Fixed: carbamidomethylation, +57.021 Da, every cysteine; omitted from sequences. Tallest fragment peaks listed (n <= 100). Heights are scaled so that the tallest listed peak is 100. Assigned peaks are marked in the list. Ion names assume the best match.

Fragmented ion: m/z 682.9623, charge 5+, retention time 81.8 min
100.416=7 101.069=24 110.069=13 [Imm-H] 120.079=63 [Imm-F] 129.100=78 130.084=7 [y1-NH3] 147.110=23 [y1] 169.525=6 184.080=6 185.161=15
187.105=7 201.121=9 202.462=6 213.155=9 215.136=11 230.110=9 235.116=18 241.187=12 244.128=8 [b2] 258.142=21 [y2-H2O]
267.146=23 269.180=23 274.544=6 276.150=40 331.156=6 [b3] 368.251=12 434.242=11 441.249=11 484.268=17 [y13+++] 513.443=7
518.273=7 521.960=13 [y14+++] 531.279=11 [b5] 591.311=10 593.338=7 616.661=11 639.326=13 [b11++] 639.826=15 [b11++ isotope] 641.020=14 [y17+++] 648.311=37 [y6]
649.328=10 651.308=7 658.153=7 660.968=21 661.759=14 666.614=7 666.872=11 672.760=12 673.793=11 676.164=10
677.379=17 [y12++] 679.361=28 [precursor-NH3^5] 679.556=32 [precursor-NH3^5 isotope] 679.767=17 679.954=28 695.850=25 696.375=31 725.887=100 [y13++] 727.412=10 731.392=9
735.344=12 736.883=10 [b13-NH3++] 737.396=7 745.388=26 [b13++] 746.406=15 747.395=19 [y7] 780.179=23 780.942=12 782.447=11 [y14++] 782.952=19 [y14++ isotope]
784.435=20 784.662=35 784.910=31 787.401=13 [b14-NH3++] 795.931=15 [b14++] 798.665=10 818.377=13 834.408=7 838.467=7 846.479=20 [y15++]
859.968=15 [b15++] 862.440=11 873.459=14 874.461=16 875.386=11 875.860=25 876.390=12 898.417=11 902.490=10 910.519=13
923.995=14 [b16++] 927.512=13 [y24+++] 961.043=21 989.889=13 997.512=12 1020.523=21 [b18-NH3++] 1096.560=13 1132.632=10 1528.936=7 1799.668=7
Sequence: KDSLSVNEFKELVTQQLPHLLKDVGSLDEK isolated at M+1
ID confidence: 0.85
Monoisotopic mass: 3408.8141 Da; Share of listed intensity explained: 38%; Backbone bonds with an ion: 14 of 29; Source protein: Protein S100-A13 (S100A13, Q99584); Residues: 30-59; Stretches of unproven order: K1-D2, L4-S5, N7-E11, L12-V13, H19-D23, G25-E29

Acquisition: Sample: Homo sapiens. The digesting enzyme was trypsin. Peptide fragmentation: HCD.